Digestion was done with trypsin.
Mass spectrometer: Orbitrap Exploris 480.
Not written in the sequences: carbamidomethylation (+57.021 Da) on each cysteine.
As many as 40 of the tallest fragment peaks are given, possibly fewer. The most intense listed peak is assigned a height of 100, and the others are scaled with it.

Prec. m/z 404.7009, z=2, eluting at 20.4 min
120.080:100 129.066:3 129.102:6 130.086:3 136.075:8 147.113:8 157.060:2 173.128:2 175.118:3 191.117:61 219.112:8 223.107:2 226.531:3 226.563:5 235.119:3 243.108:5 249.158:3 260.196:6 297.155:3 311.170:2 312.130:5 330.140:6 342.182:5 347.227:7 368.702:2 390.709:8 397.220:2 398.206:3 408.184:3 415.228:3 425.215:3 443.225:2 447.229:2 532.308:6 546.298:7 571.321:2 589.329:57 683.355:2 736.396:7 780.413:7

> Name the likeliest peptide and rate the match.
1. FDVNASR, 90%

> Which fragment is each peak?
y1 = 175.118, y4 = 447.229, y5 = 546.298, Imm-F = 120.080
Further peaks fit a co-eluting peptide: AFGGQSLK/2 at m/z 404.22, with y1 = 147.113, b2 = 219.112, y2 = 260.196, y3 = 347.227, y5 = 532.308, y6 = 589.329, y7 = 736.396